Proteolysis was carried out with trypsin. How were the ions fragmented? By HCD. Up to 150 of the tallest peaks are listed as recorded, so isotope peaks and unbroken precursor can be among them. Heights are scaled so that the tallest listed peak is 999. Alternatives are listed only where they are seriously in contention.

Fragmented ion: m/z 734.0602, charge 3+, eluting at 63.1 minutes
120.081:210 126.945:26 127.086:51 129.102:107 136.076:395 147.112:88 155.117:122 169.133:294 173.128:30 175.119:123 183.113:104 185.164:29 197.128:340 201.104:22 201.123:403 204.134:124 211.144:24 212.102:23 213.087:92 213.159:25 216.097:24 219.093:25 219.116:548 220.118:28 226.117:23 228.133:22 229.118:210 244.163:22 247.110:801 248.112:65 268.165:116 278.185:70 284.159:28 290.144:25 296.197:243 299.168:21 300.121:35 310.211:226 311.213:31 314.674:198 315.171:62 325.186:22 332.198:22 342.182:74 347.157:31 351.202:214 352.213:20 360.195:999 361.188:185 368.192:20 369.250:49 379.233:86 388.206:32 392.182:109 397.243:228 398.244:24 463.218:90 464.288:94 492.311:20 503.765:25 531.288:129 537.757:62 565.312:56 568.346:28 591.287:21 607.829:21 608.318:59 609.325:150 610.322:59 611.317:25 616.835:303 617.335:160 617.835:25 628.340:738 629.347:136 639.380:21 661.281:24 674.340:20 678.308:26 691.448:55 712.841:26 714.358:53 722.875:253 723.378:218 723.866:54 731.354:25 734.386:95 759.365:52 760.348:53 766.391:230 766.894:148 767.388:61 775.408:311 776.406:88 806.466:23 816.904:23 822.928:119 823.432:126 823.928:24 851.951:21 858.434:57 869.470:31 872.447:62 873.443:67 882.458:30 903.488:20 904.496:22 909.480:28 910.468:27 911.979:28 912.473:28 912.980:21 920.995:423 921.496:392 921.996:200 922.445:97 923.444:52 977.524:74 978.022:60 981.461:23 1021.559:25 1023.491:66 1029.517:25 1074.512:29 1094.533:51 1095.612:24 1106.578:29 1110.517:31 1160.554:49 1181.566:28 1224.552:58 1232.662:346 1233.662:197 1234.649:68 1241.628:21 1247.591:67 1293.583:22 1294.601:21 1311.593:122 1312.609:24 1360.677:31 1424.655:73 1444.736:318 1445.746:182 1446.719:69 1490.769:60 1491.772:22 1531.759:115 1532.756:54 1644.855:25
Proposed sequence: M(+15.99)VLPVLSPDPNTNDKVIFGK
Probability correct: 99%
Mods: oxidation on M1 | Theoretical neutral mass: 2199.1609 Da | Precursor error: -1.0 ppm | Explained intensity: 63% | Cleavages seen: 14 of 19 | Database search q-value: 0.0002 | Order not fixed by the main ion series: M1-V2, P4-V5, P10-N11, T12-N13, K15-V16
Ions assigned: y1 at 147.112; y2 at 204.134; y3 at 351.202; y4 at 464.288; y6 at 691.448; y7 at 806.466; y9 at 1021.559; y11 at 1232.662; y11++ at 616.835; y12++ at 674.340; y13 at 1444.736; y13++ at 722.875; y14 at 1531.759; y14++ at 766.391; y15 at 1644.855; y15++ at 822.928; y17++ at 920.995; y18++ at 977.524; b2 at 247.110; b3 at 360.195; y1-H2O at 129.102; y8-NH3 at 903.488; y11-H2O++ at 607.829; y11-NH3++ at 608.318; y13-NH3++ at 714.358; y17-H2O++ at 911.979; b2-CH4SO at 183.113; b3-CH4SO at 296.197; b3-H2O at 342.182; a2 at 219.116; a3 at 332.198; int(PV-CO) at 169.133; int(LS-CO) at 173.128; int(VL-CO) at 185.164; int(PV) at 197.128; int(LS) at 201.123; int(LP) at 211.144; int(PN) at 212.102; int(PD) at 213.087; int(VL) at 213.159; int(NT) at 216.097; int(SPD) at 300.121; int(VLP) at 310.211; int(PVLS) at 397.243; int(PVLSPD) at 609.325; Imm-F at 120.081; a2 13C at 220.118; b2 13C at 248.112; int(VLP) 13C at 311.213; int(PVLS) 13C at 398.244; y11++ 13C at 617.335; y11++ 13C2 at 617.835; y13++ 13C at 723.378; y14++ 13C at 766.894; y15++ 13C at 823.432; y15++ 13C2 at 823.928; y8-NH3 13C at 904.496; y17-H2O++ 13C at 912.473; y17-H2O++ 13C2 at 912.980; y17++ 13C at 921.496; y17++ 13C2 at 921.996; y18++ 13C at 978.022; y11 13C at 1233.662; y13 13C at 1445.746; y14 13C at 1532.756
Probably co-isolated: DLYANTVLSGGSTM(+15.99)FPGIADR [z=3] - y1 at 175.119; b2 at 229.118; y2 at 290.144; b3 at 392.182; b4 at 463.218; y5 at 531.288; y6 at 628.340; b6 at 678.308; y7 at 775.408; y8 at 922.445; y9 at 1023.491; y10 at 1110.517; y13 at 1311.593